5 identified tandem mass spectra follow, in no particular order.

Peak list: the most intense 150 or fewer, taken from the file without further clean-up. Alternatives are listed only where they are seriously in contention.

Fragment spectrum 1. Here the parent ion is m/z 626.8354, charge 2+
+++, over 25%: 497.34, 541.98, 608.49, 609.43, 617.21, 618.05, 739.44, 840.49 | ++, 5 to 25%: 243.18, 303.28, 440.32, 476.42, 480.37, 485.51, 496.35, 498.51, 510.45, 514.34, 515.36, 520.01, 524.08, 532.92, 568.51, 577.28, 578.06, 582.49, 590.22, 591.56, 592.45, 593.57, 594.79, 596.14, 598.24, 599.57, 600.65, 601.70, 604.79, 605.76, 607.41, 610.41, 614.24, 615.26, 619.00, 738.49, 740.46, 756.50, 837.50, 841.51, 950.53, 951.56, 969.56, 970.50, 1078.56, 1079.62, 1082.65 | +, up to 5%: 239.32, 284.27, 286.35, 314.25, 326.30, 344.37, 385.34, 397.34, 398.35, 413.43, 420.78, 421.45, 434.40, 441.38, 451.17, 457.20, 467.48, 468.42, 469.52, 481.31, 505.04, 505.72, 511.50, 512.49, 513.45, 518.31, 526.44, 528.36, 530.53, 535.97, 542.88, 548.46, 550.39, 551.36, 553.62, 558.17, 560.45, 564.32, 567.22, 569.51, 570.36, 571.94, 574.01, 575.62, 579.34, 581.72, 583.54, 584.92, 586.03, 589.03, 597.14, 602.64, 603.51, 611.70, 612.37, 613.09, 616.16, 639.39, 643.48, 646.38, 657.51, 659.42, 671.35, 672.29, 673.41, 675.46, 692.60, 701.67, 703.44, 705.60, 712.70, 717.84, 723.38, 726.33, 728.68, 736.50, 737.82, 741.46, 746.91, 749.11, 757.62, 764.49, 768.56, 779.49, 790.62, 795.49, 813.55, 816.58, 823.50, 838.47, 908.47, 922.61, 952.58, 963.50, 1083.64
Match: VALETLEGHQR
Match confidence: 99%
Formula: C53H89N17O18; Error: -0.7 ppm; Stretches of unproven order: L6-E7
Annotation: 284.27 [b3], 303.28 [y2], 385.34 [a4], 440.32 [y3], 441.38 [y3 M+1], 485.51 [y8++], 496.35 [b5-H2O], 497.34 [y4], 498.51 [y4 M+1], 514.34 [b5], 532.92 [y9-H2O++], 541.98 [y9++], 568.51 [y10-H2O++], 577.28 [y10++], 609.43 [b6-H2O], 610.41 [b6-H2O M+1], 618.05 [precursor-H2O++], 738.49 [b7-H2O], 739.44 [y6], 740.46 [y6 M+1], 756.50 [b7], 757.62 [b7 M+1], 795.49 [b8-H2O], 813.55 [b8], 840.49 [y7], 841.51 [y7 M+1], 950.53 [b9], 969.56 [y8], 970.50 [y8 M+1], 1078.56 [b10], 1082.65 [y9], 1083.64 [y9 M+1]

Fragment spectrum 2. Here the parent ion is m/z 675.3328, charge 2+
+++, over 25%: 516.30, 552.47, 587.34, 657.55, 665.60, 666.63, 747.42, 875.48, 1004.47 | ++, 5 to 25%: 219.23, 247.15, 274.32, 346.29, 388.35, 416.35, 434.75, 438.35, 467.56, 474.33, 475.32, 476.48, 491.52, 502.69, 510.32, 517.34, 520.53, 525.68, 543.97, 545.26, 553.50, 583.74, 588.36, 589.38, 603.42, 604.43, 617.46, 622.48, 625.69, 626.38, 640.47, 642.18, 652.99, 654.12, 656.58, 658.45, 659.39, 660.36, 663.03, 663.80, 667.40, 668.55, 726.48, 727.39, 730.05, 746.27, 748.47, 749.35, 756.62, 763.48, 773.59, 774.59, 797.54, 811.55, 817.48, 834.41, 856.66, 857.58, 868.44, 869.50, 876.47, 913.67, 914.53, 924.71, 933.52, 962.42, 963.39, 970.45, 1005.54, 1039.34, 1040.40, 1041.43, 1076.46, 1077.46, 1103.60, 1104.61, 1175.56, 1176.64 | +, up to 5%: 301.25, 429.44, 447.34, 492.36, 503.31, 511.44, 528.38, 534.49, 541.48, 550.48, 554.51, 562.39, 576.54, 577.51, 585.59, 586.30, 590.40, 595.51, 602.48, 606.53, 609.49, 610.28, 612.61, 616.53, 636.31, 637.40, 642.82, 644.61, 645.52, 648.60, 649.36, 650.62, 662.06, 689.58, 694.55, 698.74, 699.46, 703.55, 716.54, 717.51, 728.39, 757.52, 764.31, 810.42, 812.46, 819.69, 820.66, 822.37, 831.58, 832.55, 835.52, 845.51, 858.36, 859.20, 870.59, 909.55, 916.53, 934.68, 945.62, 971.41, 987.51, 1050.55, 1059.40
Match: VFVEQC[Carbamidomethyl]AQNVR
Match confidence: 99%
Formula: C57H92N18O18S; Error: -3.5 ppm; Stretches of unproven order: V1-F2
Annotation: 219.23 [a2], 247.15 [b2], 274.32 [y2], 346.29 [b3], 388.35 [y3], 447.34 [a4], 475.32 [b4], 476.48 [b4 M+1], 516.30 [y4], 517.34 [y4 M+1], 552.47 [y9++], 586.30 [b5-NH3], 587.34 [y5], 588.36 [y5 M+1], 603.42 [b5], 604.43 [b5 M+1], 747.42 [y6], 748.47 [y6 M+1], 763.48 [b6], 764.31 [b6 M+1], 834.41 [b7], 835.52 [b7 M+1], 875.48 [y7], 876.47 [y7 M+1], 962.42 [b8], 963.39 [b8 M+1], 1004.47 [y8], 1005.54 [y8 M+1], 1076.46 [b9], 1077.46 [b9 M+1], 1103.60 [y9], 1104.61 [y9 M+1], 1175.56 [b10], 1176.64 [b10 M+1]

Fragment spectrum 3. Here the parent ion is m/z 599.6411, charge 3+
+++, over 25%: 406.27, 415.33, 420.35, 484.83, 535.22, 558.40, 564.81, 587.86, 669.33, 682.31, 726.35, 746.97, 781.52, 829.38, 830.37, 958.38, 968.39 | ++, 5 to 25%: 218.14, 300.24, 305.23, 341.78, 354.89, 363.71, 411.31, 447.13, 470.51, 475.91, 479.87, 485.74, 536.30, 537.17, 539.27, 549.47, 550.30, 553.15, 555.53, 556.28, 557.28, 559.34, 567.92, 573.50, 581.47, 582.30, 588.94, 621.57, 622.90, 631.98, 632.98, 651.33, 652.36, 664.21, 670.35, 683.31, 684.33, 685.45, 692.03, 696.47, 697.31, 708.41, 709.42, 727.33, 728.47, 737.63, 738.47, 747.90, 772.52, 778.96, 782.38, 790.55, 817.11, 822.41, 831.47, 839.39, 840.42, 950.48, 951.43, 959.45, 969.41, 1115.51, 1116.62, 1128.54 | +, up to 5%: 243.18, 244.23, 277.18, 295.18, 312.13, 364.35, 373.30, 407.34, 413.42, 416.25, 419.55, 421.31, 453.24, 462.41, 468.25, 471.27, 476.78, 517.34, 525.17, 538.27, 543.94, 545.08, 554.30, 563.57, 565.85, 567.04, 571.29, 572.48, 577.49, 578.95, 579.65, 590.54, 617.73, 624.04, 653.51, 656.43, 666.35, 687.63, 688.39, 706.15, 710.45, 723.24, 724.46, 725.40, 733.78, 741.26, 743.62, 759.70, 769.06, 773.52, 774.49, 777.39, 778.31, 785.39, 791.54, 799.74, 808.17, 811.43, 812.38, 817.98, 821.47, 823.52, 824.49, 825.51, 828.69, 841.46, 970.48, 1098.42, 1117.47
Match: QLADQIGLEFFETSAK
Match confidence: 99%
Formula: C81H125N19O27; Error: +1.2 ppm; Stretches of unproven order: Q1-Q5, A15-K16
Annotation: 218.14 [y2], 295.18 [b3-H2O], 305.23 [y3], 406.27 [y4], 407.34 [y4 M+1], 411.31 [b8-H2O++], 415.33 [y7++], 420.35 [b8++], 475.91 [b9-H2O++], 479.87 [y8++], 484.83 [b9++], 535.22 [y5], 539.27 [b5-NH3], 549.47 [b10-H2O++], 556.28 [b5], 557.28 [b5 M+1], 558.40 [b10++], 564.81 [y10++], 621.57 [y11++], 622.90 [b11-H2O++], 631.98 [b11++], 651.33 [b6-H2O], 652.36 [b6-NH3], 653.51 [b6-NH3 M+1], 669.33 [b6], 670.35 [b6 M+1], 682.31 [y6], 683.31 [y6 M+1], 696.47 [b12++], 708.41 [b7-H2O], 726.35 [b7], 727.33 [b7 M+1], 746.97 [b13++], 781.52 [b14-H2O++], 790.55 [b14++], 817.11 [b15-H2O++], 829.38 [y7], 830.37 [y7 M+1], 839.39 [b8], 840.42 [b8 M+1], 958.38 [y8], 959.45 [y8 M+1], 968.39 [b9], 969.41 [b9 M+1], 1115.51 [b10], 1116.62 [b10 M+1], 1128.54 [y10]

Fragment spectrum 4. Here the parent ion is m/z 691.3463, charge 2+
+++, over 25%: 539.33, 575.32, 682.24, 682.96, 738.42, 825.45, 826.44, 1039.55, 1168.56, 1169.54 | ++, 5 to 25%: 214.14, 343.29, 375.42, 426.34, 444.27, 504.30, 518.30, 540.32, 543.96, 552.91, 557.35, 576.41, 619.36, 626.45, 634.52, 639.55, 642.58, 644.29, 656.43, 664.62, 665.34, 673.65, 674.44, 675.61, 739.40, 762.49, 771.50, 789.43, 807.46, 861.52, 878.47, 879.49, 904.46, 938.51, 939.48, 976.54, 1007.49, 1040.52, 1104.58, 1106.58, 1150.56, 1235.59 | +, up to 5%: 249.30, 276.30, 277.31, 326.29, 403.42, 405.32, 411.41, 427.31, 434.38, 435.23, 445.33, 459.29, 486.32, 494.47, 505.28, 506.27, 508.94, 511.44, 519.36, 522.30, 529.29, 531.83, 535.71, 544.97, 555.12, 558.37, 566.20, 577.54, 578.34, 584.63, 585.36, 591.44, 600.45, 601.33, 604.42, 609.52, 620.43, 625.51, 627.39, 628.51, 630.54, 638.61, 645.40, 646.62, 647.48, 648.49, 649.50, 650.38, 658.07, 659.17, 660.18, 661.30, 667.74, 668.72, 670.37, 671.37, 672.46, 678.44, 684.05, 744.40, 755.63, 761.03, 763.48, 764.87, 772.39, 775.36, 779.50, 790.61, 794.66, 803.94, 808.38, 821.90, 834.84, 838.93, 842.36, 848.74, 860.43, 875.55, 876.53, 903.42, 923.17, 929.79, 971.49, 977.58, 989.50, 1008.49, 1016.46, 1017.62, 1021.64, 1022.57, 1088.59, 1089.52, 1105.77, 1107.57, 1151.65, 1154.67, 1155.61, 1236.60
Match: NVETLSYAEVEK
Match confidence: 99%
Formula: C60H96N14O23; Error: +0.6 ppm; Stretches of unproven order: N1-V2
Annotation: 214.14 [b2], 343.29 [b3], 444.27 [b4], 445.33 [b4 M+1], 486.32 [y4-H2O], 504.30 [y4], 505.28 [y4 M+1], 529.29 [a5], 539.33 [b5-H2O], 557.35 [b5], 575.32 [y5], 576.41 [y5 M+1], 644.29 [b6], 645.40 [b6 M+1], 682.24 [precursor-H2O++], 738.42 [y6], 739.40 [y6 M+1], 789.43 [b7-H2O], 790.61 [b7-H2O M+1], 825.45 [y7], 826.44 [y7 M+1], 860.43 [b8-H2O], 878.47 [b8], 879.49 [b8 M+1], 938.51 [y8], 939.48 [y8 M+1], 989.50 [b9-H2O], 1007.49 [b9], 1008.49 [b9 M+1], 1039.55 [y9], 1040.52 [y9 M+1], 1088.59 [b10-H2O], 1106.58 [b10], 1107.57 [b10 M+1], 1150.56 [y10-H2O], 1168.56 [y10], 1169.54 [y10 M+1], 1235.59 [b11], 1236.60 [b11 M+1]

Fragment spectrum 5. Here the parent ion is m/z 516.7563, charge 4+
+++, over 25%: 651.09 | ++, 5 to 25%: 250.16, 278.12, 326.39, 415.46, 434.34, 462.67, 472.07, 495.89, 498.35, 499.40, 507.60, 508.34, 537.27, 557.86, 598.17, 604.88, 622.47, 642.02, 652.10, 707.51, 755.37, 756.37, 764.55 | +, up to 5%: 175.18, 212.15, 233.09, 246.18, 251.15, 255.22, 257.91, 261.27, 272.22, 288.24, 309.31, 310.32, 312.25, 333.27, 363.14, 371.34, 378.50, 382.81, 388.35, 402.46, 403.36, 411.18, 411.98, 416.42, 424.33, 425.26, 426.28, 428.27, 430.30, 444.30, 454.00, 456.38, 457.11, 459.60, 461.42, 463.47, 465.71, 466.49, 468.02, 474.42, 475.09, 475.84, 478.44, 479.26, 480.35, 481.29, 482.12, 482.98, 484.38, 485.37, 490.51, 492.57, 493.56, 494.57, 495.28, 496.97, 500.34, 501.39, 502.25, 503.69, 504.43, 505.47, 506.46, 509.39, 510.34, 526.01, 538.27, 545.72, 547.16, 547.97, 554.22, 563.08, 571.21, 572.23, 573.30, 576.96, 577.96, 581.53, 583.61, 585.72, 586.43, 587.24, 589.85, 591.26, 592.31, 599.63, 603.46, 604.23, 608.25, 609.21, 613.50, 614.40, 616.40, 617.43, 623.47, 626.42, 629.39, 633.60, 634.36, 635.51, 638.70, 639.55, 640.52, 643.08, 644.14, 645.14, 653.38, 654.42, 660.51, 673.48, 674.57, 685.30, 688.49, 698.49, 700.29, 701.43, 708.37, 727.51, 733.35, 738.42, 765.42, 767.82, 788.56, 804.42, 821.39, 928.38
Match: TIDKHAGEDFEGINLNYK
Match confidence: 99%
Formula: C91H138N24O31; Error: +0.1 ppm; Stretches of unproven order: T1-F10, G12-I13, N16-K18
Annotation: 424.33 [y3], 472.07 [b13+++], 537.27 [y4], 538.27 [y4 M+1], 557.86 [b10++], 622.47 [b11++], 642.02 [b12-H2O++], 651.09 [b12++ or y5], 707.51 [b13++], 755.37 [b14-H2O++], 821.39 [y7]

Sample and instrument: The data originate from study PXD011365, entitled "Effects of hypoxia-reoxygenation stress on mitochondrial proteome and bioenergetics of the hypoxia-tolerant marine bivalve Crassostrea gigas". Species: Magallana gigas. The protease used was trypsin. Expect fragment mass errors of up to 0.5 m/z.